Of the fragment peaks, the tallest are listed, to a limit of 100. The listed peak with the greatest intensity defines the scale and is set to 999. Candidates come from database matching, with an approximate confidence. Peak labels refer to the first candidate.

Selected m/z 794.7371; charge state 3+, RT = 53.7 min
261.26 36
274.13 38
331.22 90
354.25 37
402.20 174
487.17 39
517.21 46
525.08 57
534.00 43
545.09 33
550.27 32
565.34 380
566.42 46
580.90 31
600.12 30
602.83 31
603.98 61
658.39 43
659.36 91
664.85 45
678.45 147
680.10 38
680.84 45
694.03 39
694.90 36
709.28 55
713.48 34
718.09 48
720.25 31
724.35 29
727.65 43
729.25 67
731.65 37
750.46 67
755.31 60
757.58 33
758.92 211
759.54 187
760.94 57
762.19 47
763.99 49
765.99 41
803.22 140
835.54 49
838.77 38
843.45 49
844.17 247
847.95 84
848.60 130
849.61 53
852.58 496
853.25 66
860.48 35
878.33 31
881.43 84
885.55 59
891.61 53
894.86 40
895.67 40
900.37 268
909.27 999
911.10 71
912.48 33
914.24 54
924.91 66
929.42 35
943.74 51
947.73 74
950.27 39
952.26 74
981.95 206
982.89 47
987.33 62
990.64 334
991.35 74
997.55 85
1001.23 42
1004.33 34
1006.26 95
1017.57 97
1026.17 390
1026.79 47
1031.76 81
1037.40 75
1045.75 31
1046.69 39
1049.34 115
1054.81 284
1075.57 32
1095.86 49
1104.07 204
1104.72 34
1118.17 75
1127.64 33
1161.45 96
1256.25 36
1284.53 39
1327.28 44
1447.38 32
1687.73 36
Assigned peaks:
ion	m/z
b(16)++	909.27
b(15)++	852.58
b(18)++	1026.17
y(5)	565.34
b(17)++	990.64
b(19)++	1054.81
b(16)-H2O++	900.37
b(15)-H2O++	844.17
b(13)-H2O++	758.92
b(17)-H2O++	981.95
y(14)++ or y(7)-H2O	759.54
y(4)	402.20
y(6)	678.45
b(14)++	803.22
y(8)	848.60
b(9)	1049.34
b(18)-H2O++	1017.57
b(10)-NH3	1161.45
y(18)++	1006.26
y(3)	331.22
y(18)-H2O++	997.55
y(16)++	881.43
y(9)	947.73
y(8) 13C	849.61
b(4)-NH3	517.21
y(5) 13C	566.42
y(2)	274.13
b(20)++	1104.72
y(10)	1075.57
y(11)++	602.83
First choice: (cam)-QGQYSPM(ox)AIEEQVAVIYAGVR - tentative, 50%; none of these - tentative, 50%

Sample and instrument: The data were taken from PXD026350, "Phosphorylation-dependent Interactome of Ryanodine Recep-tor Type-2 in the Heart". Organism of origin: Mus musculus. The sample: material: heart ventricle lysate. Enzyme used for proteolysis: trypsin. Instrument: LTQ Orbitrap Discovery (fragmentation by CID). Fragment tolerance: 0.5 m/z.